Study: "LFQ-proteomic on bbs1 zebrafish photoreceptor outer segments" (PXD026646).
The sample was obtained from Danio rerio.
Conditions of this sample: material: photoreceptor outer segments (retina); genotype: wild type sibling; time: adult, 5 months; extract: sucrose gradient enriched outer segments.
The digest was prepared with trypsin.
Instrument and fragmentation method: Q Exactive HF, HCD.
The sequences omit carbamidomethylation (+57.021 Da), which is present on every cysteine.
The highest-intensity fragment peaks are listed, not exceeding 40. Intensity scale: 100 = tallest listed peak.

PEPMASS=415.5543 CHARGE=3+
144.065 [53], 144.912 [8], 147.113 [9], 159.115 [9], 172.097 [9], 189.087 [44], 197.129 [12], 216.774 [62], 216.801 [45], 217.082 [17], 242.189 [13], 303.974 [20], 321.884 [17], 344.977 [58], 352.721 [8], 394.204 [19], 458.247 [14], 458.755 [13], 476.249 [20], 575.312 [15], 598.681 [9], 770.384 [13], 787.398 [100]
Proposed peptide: DTIKPDVNQSK
Chance of being right: 0.99
Other candidates: none
Mods: none
Elemental formula: C52H89N15O20
Precursor error: +0.2 ppm
Explained intensity: 43%
Backbone bonds with an ion: 6 of 10
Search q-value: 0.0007
Protein: Peroxiredoxin-1 isoform X1 (prdx1, A0AC58GT66)
Observed mass: 1243.641 Da
Order not shown by the fragments: D1-T2, P5-D6, N8-S10
Fragment annotation:
  147.11 y1 +K
  476.25 y4 +NQS
  575.31 y5 +V
  787.40 y7 +PD
  394.20 y7++
  458.25 y8++ +K
  217.08 b2 +DT
  189.09 a2
  242.19 internal IK